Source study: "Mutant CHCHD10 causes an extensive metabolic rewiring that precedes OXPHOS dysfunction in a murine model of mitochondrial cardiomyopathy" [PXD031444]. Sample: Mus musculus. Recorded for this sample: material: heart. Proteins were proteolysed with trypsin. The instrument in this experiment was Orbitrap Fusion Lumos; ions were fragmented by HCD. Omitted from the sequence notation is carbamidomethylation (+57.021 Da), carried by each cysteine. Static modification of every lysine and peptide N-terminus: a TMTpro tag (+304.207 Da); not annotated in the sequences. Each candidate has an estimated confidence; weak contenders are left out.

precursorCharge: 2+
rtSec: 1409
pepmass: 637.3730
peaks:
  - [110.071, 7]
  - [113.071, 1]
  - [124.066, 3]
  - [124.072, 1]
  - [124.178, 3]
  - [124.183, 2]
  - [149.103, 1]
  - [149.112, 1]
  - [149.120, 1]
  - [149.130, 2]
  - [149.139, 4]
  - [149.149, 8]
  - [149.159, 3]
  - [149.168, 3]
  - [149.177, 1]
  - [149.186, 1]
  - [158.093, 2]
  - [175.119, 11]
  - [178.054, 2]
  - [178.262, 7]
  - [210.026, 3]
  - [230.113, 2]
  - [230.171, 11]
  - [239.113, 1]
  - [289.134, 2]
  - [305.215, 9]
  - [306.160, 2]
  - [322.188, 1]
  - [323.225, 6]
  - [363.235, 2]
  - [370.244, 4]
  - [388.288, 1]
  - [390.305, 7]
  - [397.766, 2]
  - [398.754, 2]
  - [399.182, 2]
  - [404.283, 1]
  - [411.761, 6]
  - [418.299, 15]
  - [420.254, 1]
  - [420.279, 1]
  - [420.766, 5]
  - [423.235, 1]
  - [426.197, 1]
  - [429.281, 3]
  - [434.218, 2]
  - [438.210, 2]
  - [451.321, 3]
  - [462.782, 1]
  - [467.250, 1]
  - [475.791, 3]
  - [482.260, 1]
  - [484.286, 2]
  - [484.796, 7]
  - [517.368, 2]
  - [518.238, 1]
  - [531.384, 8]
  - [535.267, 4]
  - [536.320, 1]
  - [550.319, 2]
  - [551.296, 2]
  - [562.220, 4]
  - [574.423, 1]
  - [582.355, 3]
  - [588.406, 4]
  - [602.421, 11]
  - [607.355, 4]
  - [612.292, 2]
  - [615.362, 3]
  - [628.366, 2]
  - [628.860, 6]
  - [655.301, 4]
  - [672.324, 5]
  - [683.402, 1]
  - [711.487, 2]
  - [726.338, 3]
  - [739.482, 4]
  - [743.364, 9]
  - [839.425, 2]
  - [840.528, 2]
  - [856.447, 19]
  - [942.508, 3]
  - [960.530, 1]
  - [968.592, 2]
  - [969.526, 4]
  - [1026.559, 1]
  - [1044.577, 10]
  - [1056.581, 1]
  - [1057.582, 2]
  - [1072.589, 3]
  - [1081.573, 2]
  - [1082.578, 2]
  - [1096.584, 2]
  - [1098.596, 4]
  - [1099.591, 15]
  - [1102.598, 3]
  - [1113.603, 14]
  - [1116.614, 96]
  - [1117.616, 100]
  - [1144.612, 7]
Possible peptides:
  IIAHTQMR | near certain
Modified residues: only the fixed ones
Chemical formula: C49[13C]7H97N15[15N]2O14S
Calculated monoisotopic mass: 1272.7297 Da
Precursor error: +1.4 ppm
Matched intensity: 31%
Cleavages seen: 7 of 7
From protein: Large ribosomal subunit protein uL3 (Rpl3, P27659)
Protein positions: 162-169
Protein's organism: Mus musculus
Measured neutral mass: 1272.731 Da
Residues the ladder does not order: none
Matched peaks:
m/z 110.071: imm H
m/z 158.093: y1-NH3
m/z 175.119: y1
m/z 289.134: y2-NH3
m/z 305.215: intact tag
m/z 306.160: y2
m/z 322.188: IAH internal
m/z 370.244: b4(2+)
m/z 390.305: a1
m/z 411.761: b5-H2O(2+)
m/z 418.299: b1
m/z 420.766: b5(2+)
m/z 423.235: IAHT internal
m/z 434.218: y3
m/z 438.210: AHTQ internal
m/z 475.791: b6-H2O(2+)
m/z 484.796: b6(2+)
m/z 518.238: y4-NH3
m/z 531.384: b2
m/z 535.267: y4
m/z 550.319: b7(2+)
m/z 574.423: a3
m/z 602.421: b3
m/z 628.366: prec-H2O(2+)
m/z 628.860: prec-NH3(2+)
m/z 655.301: y5-NH3
m/z 672.324: y5
m/z 711.487: a4
m/z 726.338: y6-NH3
m/z 739.482: b4
m/z 743.364: y6
m/z 839.425: y7-NH3
m/z 840.528: b5
m/z 856.447: y7
m/z 968.592: b6